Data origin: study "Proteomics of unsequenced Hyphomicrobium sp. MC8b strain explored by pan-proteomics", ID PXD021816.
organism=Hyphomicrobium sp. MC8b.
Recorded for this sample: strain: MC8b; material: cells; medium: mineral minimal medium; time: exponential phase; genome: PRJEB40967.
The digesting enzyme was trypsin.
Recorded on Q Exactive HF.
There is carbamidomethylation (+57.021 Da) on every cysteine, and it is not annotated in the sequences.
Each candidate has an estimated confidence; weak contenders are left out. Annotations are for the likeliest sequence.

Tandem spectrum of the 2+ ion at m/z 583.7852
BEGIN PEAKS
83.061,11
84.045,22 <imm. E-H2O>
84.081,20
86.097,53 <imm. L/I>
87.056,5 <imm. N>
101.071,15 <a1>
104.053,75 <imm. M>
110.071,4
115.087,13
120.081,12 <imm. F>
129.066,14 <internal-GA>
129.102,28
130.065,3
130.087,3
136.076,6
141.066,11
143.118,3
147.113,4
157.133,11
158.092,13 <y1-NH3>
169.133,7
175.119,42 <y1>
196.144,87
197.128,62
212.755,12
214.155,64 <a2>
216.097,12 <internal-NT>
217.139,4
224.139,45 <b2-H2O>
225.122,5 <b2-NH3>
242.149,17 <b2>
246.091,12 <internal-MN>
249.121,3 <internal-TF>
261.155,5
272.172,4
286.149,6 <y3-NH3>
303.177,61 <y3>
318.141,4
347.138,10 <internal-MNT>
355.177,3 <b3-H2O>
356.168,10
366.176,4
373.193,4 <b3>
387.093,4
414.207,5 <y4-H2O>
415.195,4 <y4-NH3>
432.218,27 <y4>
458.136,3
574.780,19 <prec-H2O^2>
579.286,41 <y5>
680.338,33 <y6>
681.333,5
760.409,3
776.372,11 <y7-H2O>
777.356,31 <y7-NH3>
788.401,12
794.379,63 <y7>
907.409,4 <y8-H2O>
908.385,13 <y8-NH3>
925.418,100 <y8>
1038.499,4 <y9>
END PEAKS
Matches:
* QLMNTFEGAR	0.99
PTMs: none
Explained intensity: 71%
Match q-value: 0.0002
From protein: Acyl-CoA dehydrogenase domain-containing protein (HYPDE_23628, N0B796)
Measured neutral mass: 1165.556 Da
Stretches of unproven order: G8-A9